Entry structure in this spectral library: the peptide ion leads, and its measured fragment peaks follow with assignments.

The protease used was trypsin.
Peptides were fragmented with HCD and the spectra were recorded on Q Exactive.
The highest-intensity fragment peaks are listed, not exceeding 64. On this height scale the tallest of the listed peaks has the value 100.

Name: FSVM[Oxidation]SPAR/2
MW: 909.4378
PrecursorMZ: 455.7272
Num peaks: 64
64.142 2
65.147 2
69.071 2
70.066 40 immonium P
72.078 1
72.082 45 immonium V
74.061 2
84.082 1
86.097 80
86.103 1
96.871 4
96.877 2
120.081 88 immonium F
129.103 5
130.086 1
131.118 2
136.076 2
157.133 6
159.113 11 internal SV-CO
162.091 6
166.087 7
171.113 3
175.119 7 y1
183.150 33
187.108 5 internal SV
189.103 1
200.140 3
207.113 29 a2
211.144 26
217.098 9 b2-H2O
230.085 2
235.108 19 b2
244.167 7
247.111 4 internal VM[Oxidation]
280.137 2 y5-H2O++
289.140 6 y5++
306.676 5 y6-CH4SO++
312.193 4
316.167 11 b3-H2O
334.142 2 internal SVM[Oxidation]
338.676 13 y6++
343.209 11 y3
382.193 4 y7++
389.727 22
398.732 100
423.728 4 precursor-CH4SO++
428.249 3
430.241 37 y4
446.719 2 precursor-H2O++
485.273 9
486.266 1
513.278 16 y5-CH4SO
577.277 40 y5
586.320 37
612.346 14 y6-CH4SO
628.354 1
666.387 1
676.345 22 y6
681.383 1
699.400 31
728.393 2
763.377 25 y7
773.354 3
796.458 24
Est. probability: 99%

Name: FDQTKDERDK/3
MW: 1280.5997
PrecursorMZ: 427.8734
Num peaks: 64
96.871 3
101.072 7 immonium Q
103.055 2
110.072 4
120.081 100 immonium F
129.103 16 y1-H2O
130.087 4 y1-NH3
133.061 3
141.102 2
147.113 5 y1
167.093 2
172.108 2
175.119 5
191.118 3
204.134 1
214.155 2
217.097 6
227.067 1
230.150 2 internal TK
235.108 9 a2
244.093 5 internal DQ
263.103 6 b2
265.140 8 y4-H2O++
271.638 1
274.146 12 y4++
288.203 3
334.834 2
375.197 4
396.209 1
401.173 2
404.718 1
405.219 9
405.734 2
418.720 2
419.211 5
421.871 3 precursor-H2O+++
422.202 3 precursor-NH3+++
437.212 4
437.708 2
446.231 8 y7++
456.207 2
492.257 3
492.743 6
494.721 3
501.255 13 y8-H2O++
501.748 25 y8-NH3++
503.727 7
510.260 10 y8++
528.260 2
547.286 7 y4
550.257 4
550.751 2
558.768 7 y9-H2O++
559.263 10 y9-NH3++
567.774 48 y9++
577.260 3
588.261 2
602.251 1
614.360 2
662.310 8 y5
717.315 2 b6-H2O
735.332 4 b6
790.402 3 y6
891.451 4 y7
Est. probability: 99%